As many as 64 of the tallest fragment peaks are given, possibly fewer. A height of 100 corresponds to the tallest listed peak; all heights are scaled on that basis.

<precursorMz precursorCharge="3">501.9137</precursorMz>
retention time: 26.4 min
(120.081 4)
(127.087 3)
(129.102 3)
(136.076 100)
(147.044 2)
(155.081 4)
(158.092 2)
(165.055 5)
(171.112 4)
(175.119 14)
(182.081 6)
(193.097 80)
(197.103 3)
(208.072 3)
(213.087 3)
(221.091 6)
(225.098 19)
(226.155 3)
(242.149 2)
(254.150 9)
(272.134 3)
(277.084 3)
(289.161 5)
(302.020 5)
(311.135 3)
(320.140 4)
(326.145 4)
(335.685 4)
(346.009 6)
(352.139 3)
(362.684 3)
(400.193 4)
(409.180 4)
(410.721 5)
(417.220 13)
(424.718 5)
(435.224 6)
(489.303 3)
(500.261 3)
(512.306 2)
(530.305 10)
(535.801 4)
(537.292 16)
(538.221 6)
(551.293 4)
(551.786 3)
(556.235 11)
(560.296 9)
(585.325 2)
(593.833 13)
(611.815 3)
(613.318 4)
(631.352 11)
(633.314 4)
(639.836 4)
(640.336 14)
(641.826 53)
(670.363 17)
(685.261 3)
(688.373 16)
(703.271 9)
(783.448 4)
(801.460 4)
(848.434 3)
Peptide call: SHTTEM[+15.9949]LGTLQNR
How sure: 0.99
Other contenders: none
Molecular formula: C60H102N20O23S; Explained intensity: 28%; Bonds covered: 10 of 12; Protein: protein-tyrosine-phosphatase (PTSG_01317, F2TZZ9); Location: 535-547; Precursor neutral mass: 1502.719 Da
Assignments:
(120.081 4) [unassigned]
(127.087 3) [unassigned]
(129.102 3) [unassigned]
(136.076 100) [unassigned]
(147.044 2) [unassigned]
(155.081 4) [unassigned]
(158.092 2) [y1-NH3]
(165.055 5) [unassigned]
(171.112 4) [unassigned]
(175.119 14) [y1]
(182.081 6) [unassigned]
(193.097 80) [unassigned]
(197.103 3) [a2]
(208.072 3) [unassigned]
(213.087 3) [unassigned]
(221.091 6) [unassigned]
(225.098 19) [b2]
(226.155 3) [unassigned]
(242.149 2) [unassigned]
(254.150 9) [unassigned]
(272.134 3) [y2-NH3]
(277.084 3) [unassigned]
(289.161 5) [y2]
(302.020 5) [unassigned]
(311.135 3) [unassigned]
(320.140 4) [unassigned]
(326.145 4) [b3]
(335.685 4) [y6-H2O^2]
(346.009 6) [unassigned]
(352.139 3) [b6^2]
(362.684 3) [unassigned]
(400.193 4) [y3-NH3]
(409.180 4) [b4-H2O]
(410.721 5) [unassigned]
(417.220 13) [y3]
(424.718 5) [unassigned]
(435.224 6) [unassigned]
(489.303 3) [unassigned]
(500.261 3) [unassigned]
(512.306 2) [unassigned]
(530.305 10) [y4]
(535.801 4) [unassigned]
(537.292 16) [unassigned]
(538.221 6) [b5-H2O]
(551.293 4) [unassigned]
(551.786 3) [unassigned]
(556.235 11) [b5]
(560.296 9) [unassigned]
(585.325 2) [unassigned]
(593.833 13) [unassigned]
(611.815 3) [unassigned]
(613.318 4) [unassigned]
(631.352 11) [y5]
(633.314 4) [unassigned]
(639.836 4) [unassigned]
(640.336 14) [unassigned]
(641.826 53) [unassigned]
(670.363 17) [y6-H2O]
(685.261 3) [b6-H2O]
(688.373 16) [y6]
(703.271 9) [b6]
(783.448 4) [y7-H2O]
(801.460 4) [y7]
(848.434 3) [unassigned]

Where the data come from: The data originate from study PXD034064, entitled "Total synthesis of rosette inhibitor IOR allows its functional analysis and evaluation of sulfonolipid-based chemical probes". Enzyme used for proteolysis: trypsin.